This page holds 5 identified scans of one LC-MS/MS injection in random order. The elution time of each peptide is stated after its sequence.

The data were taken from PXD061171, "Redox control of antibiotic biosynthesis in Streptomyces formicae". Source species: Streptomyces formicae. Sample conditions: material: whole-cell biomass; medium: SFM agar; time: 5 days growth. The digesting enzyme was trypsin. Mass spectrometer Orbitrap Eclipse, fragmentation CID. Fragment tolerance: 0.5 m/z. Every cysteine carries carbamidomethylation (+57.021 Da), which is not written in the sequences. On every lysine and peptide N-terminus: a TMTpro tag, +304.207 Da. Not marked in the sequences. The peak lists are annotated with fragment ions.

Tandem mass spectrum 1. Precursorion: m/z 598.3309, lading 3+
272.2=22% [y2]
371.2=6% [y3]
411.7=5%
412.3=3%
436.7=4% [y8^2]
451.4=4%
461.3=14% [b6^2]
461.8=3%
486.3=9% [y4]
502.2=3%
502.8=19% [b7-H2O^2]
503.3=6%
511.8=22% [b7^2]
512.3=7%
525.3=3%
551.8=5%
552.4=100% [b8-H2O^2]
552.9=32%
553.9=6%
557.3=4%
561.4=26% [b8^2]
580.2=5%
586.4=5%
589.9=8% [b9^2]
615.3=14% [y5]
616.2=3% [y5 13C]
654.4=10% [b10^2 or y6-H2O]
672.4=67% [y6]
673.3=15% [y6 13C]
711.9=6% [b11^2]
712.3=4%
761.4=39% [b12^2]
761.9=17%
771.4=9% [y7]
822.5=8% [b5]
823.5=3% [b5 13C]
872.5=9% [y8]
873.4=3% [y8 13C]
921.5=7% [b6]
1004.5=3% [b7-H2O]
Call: GLAFEVTVGEDVPR - almost certain, 99%
Elution time: 82.8 minutes

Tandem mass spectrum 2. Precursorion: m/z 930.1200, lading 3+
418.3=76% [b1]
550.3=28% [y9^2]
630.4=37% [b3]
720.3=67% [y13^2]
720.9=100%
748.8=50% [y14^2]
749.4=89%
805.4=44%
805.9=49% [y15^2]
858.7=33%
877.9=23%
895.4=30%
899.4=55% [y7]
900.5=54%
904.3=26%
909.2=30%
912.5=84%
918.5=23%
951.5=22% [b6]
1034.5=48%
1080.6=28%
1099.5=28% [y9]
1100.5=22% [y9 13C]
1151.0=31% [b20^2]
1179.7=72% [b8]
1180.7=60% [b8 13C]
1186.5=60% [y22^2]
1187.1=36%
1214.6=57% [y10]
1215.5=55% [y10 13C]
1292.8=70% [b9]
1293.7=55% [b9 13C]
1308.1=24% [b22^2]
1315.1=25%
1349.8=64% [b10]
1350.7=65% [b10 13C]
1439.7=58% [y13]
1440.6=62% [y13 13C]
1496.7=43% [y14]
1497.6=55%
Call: IPDFSSIDLGPGADAEGSHEQWR - almost certain, 99%
Elution time: 85.3 minutes

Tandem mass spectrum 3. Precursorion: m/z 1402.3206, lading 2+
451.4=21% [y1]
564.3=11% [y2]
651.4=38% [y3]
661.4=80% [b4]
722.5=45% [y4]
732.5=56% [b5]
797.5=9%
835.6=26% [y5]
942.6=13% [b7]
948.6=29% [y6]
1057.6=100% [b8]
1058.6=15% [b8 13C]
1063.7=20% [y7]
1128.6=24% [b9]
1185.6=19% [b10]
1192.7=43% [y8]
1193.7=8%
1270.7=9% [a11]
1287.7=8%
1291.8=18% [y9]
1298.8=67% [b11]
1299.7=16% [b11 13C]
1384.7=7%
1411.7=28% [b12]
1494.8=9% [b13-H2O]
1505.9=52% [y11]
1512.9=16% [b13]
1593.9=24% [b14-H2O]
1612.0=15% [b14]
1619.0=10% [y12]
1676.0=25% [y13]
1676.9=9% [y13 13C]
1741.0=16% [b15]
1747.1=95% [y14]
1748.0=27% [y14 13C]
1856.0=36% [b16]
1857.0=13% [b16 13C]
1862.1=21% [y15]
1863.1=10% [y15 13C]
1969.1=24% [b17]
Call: LGADAPLDAGILTVEDIIASIK - almost certain, 99%
Elution time: 118.0 minutes

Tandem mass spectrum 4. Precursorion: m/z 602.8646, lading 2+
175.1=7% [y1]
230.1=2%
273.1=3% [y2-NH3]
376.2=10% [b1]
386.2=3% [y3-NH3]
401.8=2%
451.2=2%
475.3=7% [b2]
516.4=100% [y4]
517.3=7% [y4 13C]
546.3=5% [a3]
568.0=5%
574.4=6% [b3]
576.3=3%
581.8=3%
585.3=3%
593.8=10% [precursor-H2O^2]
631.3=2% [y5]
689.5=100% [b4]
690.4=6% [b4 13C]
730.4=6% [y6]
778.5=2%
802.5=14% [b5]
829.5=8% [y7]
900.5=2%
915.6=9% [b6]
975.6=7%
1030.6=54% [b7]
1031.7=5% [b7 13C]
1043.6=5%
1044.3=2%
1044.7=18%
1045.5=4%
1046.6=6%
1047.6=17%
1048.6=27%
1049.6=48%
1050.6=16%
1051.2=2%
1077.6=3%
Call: AVVDILDR - almost certain, 99%
Elution time: 76.3 minutes

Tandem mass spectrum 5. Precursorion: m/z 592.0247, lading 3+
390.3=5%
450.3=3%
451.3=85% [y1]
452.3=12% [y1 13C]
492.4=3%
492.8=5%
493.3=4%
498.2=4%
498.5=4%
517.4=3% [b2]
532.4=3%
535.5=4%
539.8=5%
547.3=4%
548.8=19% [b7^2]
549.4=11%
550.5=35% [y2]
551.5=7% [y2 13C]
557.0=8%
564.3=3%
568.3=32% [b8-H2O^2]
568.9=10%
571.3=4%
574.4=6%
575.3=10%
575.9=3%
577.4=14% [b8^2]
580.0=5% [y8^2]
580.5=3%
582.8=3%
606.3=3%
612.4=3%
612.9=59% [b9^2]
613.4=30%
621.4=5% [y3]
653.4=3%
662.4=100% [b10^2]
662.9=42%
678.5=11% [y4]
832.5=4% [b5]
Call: IVVTDYTGAVK - almost certain, 99%
Elution time: 74.9 minutes